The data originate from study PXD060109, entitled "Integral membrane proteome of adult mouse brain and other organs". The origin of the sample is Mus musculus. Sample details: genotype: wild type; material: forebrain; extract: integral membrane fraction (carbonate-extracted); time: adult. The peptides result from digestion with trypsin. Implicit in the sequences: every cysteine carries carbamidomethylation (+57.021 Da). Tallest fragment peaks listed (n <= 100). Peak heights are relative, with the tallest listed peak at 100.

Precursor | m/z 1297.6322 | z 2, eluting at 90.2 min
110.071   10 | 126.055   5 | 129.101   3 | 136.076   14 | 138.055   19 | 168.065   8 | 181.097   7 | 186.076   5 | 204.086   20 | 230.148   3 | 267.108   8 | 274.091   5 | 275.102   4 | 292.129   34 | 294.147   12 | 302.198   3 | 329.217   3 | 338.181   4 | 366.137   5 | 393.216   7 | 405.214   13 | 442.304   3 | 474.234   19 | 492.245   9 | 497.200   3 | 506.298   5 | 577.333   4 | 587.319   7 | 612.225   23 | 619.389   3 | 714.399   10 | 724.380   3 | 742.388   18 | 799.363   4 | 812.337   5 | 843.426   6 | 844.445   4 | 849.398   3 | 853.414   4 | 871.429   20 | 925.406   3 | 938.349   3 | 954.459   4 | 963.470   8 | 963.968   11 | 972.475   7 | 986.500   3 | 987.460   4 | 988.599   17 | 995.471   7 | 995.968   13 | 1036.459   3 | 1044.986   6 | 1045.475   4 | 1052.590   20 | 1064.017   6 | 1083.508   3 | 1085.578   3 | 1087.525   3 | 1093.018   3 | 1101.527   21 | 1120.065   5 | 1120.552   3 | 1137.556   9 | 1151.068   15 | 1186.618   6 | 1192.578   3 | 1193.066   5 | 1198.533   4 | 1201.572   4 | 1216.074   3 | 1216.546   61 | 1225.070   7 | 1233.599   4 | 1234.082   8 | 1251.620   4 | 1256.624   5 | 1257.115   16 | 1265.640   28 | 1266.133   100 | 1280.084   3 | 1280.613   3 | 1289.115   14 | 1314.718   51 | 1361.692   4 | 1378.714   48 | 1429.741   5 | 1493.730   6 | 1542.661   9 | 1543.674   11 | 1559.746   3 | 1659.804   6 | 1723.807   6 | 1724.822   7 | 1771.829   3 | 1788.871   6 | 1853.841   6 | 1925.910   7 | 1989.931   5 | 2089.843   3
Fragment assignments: 294.147 (y2 +M(ox)K), 393.216 (y3 +V), 506.298 (y4 +L), 619.389 (y5 +L), 1052.590 (y8 +NRY), 1378.714 (y11 +PND), 1493.730 (y12 +D), 1989.931 (y16), 995.471 (y16++), 292.129 (b2 +YQ), 405.214 (b3 +L), 492.245 (b4 +S), 742.388 (b6 +IH), 871.429 (b7 +E), 972.475 (b8 +T), 1101.527 (b9 +E), 1216.546 (b10 +D), 1542.661 (b13 +PND), 1044.986 (b17++), 1151.068 (b19++ +LV), 129.101 (y1-H2O), 230.148 (y2-CH4SO), 329.217 (y3-CH4SO), 442.304 (y4-CH4SO), 1314.718 (y11-CH4SO), 1361.692 (y11-NH3), 1429.741 (y12-CH4SO), 1788.871 (y15-CH4SO), 963.470 (y16-CH4SO++), 275.102 (b2-NH3), 474.234 (b4-H2O), 587.319 (b5-H2O), 724.380 (b6-H2O), 853.414 (b7-H2O), 954.459 (b8-H2O), 1083.508 (b9-H2O), 1198.533 (b10-H2O), 1036.459 (b17-NH3++), 1093.018 (b18-NH3++), 1216.074 (b20-NH3++), 1289.115 (parent-NH3++), 267.108 (internal-HE), 338.181 (internal-SIH), 497.200 (internal-HETE), 110.071 (H immonium), 136.076 (Y immonium), 963.968 (y16-CH4SO++ iso1), 995.968 (y16++ iso1), 1543.674 (b13 iso1)
Possible peptides:
  YQLSIHETEDPNDNRYLLVM(ox)K [high]
Modifications: oxidation on M20 | Molecular formula: C113H176N30O38S | Precursor error: +0.6 ppm | Explained intensity: 56% | Backbone bonds with an ion: 14 of 20 | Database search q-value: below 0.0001 | Organism: Mus musculus | Neutral mass: 2593.250 Da